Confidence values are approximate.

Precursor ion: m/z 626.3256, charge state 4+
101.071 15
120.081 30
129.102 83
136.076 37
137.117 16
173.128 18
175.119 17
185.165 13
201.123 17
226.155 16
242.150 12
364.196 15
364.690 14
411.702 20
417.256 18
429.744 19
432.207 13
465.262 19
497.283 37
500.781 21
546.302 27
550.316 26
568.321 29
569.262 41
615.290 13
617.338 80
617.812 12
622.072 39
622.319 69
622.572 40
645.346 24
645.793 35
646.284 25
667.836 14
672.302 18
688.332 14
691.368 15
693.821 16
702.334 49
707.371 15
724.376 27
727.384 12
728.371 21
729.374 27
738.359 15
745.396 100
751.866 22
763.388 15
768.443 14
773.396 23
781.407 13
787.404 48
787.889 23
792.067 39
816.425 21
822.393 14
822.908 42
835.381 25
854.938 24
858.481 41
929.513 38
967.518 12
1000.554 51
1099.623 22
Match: KSTDHPKYSDMIVAAIQAEKNR
Posterior probability: 99%
Modifications: none
Elemental formula: C107H176N32O35S
Theoretical neutral mass: 2501.2697 Da
Share of listed intensity explained: 64%
Species: Homo sapiens
Measured neutral mass: 2501.273 Da
Residues whose order the peaks leave open: S2-T3, P6-K7, Y8-M11, K20-N21
Assignments: y1 175.12; y3 417.26; y4 546.30; y5 617.34; y6 745.40; y7 858.48; y7(2+) 429.74; y8 929.51; y8(2+) 465.26; y9 1000.55; y9(2+) 500.78; y10 1099.62; y10(2+) 550.32; y15(2+) 854.94; y17(2+) 967.52; y17(3+) 645.35; y19(3+) 729.37; y21(3+) 792.07; b4 432.21; b5 569.26; b11(2+) 645.79; b12(2+) 702.33; b13(2+) 751.87; b15(2+) 822.91; y6-18 727.38; y6-17 728.37; y6-18(2+) 364.20; y6-17(2+) 364.69; b12-17(2+) 693.82; p-17(4+) 622.07; int(PK) 226.16; int(IQ) 242.15; imm. Q 101.07; imm. Y 136.08; p-17(4+)+i 622.32; p-17(4+)+2i 622.57

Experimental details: Species of origin: Homo sapiens. Sample conditions: material: prostate tissue, FFPE radical prostatectomy; extract: whole cell protein extract, FASP digest; method: super-SILAC spike-in, SAX fractionation, Q Exactive. Digest: trypsin. Dissociation method: HCD.